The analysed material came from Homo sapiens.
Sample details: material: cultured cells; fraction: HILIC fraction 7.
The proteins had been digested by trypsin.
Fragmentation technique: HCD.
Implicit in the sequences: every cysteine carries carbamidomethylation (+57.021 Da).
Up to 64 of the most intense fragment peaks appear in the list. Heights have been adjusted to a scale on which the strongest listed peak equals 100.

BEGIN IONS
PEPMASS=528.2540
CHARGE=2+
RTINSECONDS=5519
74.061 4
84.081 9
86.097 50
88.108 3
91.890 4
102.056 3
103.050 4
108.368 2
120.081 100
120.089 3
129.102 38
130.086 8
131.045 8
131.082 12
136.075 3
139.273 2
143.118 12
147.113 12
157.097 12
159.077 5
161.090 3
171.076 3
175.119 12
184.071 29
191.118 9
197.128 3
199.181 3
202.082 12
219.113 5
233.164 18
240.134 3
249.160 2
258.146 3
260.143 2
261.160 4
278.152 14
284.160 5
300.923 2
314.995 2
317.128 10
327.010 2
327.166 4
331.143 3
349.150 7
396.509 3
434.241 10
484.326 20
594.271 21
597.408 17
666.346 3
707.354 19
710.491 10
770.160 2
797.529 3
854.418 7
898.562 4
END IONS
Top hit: [+43.0058]-SAFLCGVMK [99%]
Elemental formula: C45H74N12O13S2
Explained intensity: 71%
Order not shown by the fragments: G6-V7
Peak annotations: y1 147.11; y2 278.15; y4 434.24; y5 594.27; y6 707.35; y7 854.42; b1 131.05; b2 202.08; b3 349.15; y1-H2O 129.10; y1-NH3 130.09; y2-H2O 260.14; b2-H2O 184.07; b3-H2O 331.14; a1 103.05; int(GV) 157.10; int(AF-CO) 191.12; int(AF) 219.11; int(FL-CO) 233.16; int(FL) 261.16; int(CGV) 317.13; imm(K-NH3) 84.08; imm(L/I) 86.10; imm(F) 120.08